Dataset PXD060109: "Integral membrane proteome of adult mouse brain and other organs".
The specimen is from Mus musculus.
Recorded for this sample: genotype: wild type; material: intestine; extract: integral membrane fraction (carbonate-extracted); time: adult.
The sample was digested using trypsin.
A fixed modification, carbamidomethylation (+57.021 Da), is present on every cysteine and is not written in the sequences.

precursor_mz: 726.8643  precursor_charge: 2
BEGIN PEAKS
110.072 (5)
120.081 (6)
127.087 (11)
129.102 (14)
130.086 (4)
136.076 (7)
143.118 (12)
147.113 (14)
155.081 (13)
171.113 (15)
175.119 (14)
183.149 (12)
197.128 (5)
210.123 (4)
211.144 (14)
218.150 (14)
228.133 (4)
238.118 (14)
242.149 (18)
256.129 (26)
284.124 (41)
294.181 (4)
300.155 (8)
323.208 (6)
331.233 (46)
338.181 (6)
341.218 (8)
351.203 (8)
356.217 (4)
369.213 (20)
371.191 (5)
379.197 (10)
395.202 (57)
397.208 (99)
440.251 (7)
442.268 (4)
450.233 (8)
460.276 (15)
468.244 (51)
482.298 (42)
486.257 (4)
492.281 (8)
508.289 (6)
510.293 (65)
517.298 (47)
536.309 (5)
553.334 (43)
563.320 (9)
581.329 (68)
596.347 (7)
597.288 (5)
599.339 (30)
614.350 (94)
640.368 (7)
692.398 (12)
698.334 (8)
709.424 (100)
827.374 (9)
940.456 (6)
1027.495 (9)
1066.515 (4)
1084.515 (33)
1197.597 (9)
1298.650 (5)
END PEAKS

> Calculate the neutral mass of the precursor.
1451.714 Da; that is (m/z − 1.00728) times 2.

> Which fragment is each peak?
147.113 (y1) | 597.288 (y5) | 698.334 (y6) | 827.374 (y7) | 940.456 (y8) | 1027.495 (y9) | 1084.515 (y10) | 1197.597 (y11) | 1298.650 (y12) | 155.081 (b2) | 256.129 (b3) | 369.213 (b4) | 129.102 (y1-H2O) | 130.086 (y1-NH3) | 238.118 (b3-H2O) | 351.203 (b4-H2O) | 127.087 (a2) | 228.133 (a3) | 341.218 (a4) | 120.081 (F immonium)

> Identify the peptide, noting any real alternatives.
1) GPTLGSIETSDFTK	confident, 98%

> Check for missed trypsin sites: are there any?
None.